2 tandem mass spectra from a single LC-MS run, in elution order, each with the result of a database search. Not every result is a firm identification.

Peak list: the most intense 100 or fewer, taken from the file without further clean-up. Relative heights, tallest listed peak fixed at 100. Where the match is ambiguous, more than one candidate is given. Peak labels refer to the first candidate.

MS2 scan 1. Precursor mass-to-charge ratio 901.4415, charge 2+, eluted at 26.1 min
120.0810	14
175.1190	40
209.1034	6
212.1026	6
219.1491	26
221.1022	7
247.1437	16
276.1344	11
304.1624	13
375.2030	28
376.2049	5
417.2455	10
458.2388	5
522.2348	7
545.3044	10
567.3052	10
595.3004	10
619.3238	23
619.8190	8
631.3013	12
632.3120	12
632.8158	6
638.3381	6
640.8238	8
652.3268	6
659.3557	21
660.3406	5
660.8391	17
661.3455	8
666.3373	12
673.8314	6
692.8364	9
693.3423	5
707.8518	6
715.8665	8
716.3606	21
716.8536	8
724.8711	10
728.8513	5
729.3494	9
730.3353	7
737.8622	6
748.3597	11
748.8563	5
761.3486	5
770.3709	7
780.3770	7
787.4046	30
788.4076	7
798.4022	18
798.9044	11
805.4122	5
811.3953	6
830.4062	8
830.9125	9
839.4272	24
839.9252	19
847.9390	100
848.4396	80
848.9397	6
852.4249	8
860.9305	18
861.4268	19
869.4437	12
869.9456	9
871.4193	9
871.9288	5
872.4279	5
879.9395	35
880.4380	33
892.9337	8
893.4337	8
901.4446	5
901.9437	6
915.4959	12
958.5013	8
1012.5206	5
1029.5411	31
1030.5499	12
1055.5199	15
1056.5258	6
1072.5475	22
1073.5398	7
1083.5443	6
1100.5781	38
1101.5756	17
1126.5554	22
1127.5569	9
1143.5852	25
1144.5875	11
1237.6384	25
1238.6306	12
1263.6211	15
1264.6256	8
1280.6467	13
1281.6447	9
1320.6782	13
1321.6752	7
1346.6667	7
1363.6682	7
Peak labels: y_1 +R 175.1190 | y_2 +E 304.1624 | y_3 +I 417.2455 | y_4 +Q 545.3044 | y_5 +N 659.3557 | y_6 +Q 787.4046 | y_7 +K(+43.01) 958.5013 | y_8 +N 1072.5475 | y_9 +A 1143.5852 | y_10 +H 1280.6467 | y_10++ 640.8238 | b_2 +VF 247.1437 | b_3 +Q 375.2030 | b_4 +M(+15.99) 522.2348 | b_6 +HA 730.3353 | y_6-NH3 770.3709 | y_8-NH3 1055.5199 | y_9-NH3 1126.5554 | y_10-NH3 1263.6211 | b_4-CH4SO 458.2388 | b_5-CH4SO 595.3004 | b_6-CH4SO 666.3373 | b_7-CH4SO 780.3770 | a_2 219.1491 | precursor-CH4SO++ 869.4437 | precursor-NH3++ 892.9337 | precursor++ 901.4446 | immonium F 120.0810 | b_3 13C 376.2049 | y_6 13C 788.4076 | precursor-CH4SO++ 13C 869.9456 | precursor-NH3++ 13C 893.4337 | precursor++ 13C 901.9437 | y_8-NH3 13C 1056.5258 | y_9-NH3 13C 1127.5569 | y_9 13C 1144.5875 | y_10-NH3 13C 1264.6256 | y_10 13C 1281.6447
Likeliest peptide: VFQM(+15.99)HANK(+43.01)QNQIER
Match probability: 90%
Runners-up: none

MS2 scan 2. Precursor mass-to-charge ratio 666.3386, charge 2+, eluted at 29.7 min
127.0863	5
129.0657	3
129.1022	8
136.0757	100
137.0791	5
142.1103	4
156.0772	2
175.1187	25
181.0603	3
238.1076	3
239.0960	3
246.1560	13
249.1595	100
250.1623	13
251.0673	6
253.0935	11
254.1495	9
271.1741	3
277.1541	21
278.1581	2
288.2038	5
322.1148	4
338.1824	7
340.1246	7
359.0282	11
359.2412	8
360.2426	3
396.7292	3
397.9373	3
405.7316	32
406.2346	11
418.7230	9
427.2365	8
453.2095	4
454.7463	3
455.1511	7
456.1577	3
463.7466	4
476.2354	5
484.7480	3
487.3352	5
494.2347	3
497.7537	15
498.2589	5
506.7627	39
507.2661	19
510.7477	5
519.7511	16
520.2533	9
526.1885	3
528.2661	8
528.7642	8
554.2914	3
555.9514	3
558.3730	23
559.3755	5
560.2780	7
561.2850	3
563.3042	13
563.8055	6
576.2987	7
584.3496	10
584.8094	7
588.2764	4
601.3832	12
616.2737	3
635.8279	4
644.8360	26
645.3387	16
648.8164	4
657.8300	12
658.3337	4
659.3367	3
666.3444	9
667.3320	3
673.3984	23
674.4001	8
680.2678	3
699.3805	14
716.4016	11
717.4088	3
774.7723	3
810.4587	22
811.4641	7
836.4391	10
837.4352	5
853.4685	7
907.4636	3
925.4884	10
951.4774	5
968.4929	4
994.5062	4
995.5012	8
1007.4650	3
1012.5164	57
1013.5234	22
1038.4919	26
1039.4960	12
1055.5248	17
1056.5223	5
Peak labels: y_1 +R 175.1187 | y_2 +A 246.1560 | y_3 +I 359.2412 | y_5 +AK(+43.01) 601.3832 | y_6 +D 716.4016 | y_7 +H 853.4685 | y_7++ 427.2365 | y_8 +D 968.4929 | y_8++ 484.7480 | y_9 +S 1055.5248 | y_9++ 528.2661 | y_10++ +I 584.8094 | b_2 +YI 277.1541 | b_5 +SDH 616.2737 | y_5-NH3 584.3496 | y_6-NH3 699.3805 | y_7-NH3 836.4391 | y_7-NH3++ 418.7230 | y_8-NH3 951.4774 | y_8-NH3++ 476.2354 | y_9-NH3 1038.4919 | y_9-NH3++ 519.7511 | y_10-NH3++ 576.2987 | a_2 249.1595 | a_5 588.2764 | precursor-NH3++ 657.8300 | precursor++ 666.3444 | internal DH 253.0935 | internal SDH-H2O 322.1148 | internal SDH 340.1246 | internal ISDH 453.2095 | internal SDHD 455.1511 | immonium Y 136.0757 | immonium Y 13C 137.0791 | a_2 13C 250.1623 | b_2 13C 278.1581 | y_3 13C 360.2426 | internal SDHD 13C 456.1577 | y_9-NH3++ 13C 520.2533 | y_9++ 13C 528.7642 | precursor-NH3++ 13C 658.3337 | y_6 13C 717.4088 | y_7-NH3 13C 837.4352 | y_9-NH3 13C 1039.4960 | y_9 13C 1056.5223
Likeliest peptide: YISDHDAK(+43.01)IAR
Match probability: 35%
Runners-up: none

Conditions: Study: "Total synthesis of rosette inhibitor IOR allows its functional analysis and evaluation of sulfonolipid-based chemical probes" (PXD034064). Enzymatic digestion was performed using trypsin.